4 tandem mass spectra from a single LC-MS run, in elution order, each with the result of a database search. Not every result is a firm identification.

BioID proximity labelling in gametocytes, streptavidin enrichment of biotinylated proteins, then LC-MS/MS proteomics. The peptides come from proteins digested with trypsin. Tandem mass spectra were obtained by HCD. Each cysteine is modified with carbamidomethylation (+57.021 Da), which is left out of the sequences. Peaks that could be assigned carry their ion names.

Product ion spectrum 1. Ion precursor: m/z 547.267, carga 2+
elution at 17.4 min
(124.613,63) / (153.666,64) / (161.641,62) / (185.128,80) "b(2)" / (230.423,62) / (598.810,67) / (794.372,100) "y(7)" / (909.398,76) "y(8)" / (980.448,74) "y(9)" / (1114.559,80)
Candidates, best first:
* IADGYEQAAR, highly likely, 90%

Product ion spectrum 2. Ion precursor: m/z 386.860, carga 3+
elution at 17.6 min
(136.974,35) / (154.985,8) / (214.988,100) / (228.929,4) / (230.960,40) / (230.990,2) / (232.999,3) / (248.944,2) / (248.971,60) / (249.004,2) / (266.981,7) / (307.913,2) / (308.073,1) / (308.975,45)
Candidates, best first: unknown

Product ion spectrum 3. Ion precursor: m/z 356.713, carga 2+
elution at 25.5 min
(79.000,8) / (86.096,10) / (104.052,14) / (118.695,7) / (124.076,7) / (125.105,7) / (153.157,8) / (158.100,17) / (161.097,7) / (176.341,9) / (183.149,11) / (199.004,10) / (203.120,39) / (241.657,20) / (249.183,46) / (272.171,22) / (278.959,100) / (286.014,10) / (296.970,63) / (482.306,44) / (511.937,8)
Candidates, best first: not identified

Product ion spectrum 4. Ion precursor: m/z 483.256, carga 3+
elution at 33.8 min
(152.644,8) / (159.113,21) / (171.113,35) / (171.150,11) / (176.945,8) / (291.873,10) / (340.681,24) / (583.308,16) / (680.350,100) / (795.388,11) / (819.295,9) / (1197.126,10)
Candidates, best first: no peptide assigned